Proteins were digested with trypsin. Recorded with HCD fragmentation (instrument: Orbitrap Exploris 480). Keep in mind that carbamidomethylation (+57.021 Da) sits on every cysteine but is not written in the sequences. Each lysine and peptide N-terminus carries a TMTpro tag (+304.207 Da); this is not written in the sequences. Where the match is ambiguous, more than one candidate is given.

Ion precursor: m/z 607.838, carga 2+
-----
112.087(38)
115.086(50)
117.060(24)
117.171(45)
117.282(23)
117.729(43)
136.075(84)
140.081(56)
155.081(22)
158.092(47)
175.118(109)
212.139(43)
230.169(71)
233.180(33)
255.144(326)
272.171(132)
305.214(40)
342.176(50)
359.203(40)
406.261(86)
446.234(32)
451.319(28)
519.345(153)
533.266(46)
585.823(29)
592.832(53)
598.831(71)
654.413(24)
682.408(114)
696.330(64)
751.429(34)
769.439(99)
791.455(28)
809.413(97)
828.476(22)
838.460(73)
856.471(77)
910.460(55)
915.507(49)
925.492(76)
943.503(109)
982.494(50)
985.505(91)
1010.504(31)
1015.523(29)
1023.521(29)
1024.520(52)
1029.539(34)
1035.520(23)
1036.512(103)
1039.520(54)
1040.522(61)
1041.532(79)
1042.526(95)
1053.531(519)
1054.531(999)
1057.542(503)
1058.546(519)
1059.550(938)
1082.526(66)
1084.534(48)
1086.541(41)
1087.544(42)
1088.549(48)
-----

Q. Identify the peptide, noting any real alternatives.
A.
* TLYSSSPR: high, 99%

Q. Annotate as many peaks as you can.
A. 112.087 [Imm-R-NH3], 136.075 [Imm-Y], 158.092 [y1-NH3], 175.118 [y1], 255.144 [y2-NH3], 272.171 [y2], 305.214 [tag ion], 342.176 [y3-NH3], 359.203 [y3], 406.261 [b1], 446.234 [y4], 519.345 [b2], 533.266 [y5], 598.831 [prec-H2O++], 654.413 [a3], 682.408 [b3], 696.330 [y6], 751.429 [b4-H2O], 769.439 [b4], 809.413 [y7], 828.476 [a5], 838.460 [b5-H2O], 856.471 [b5], 915.507 [a6], 925.492 [b6-H2O], 943.503 [b6]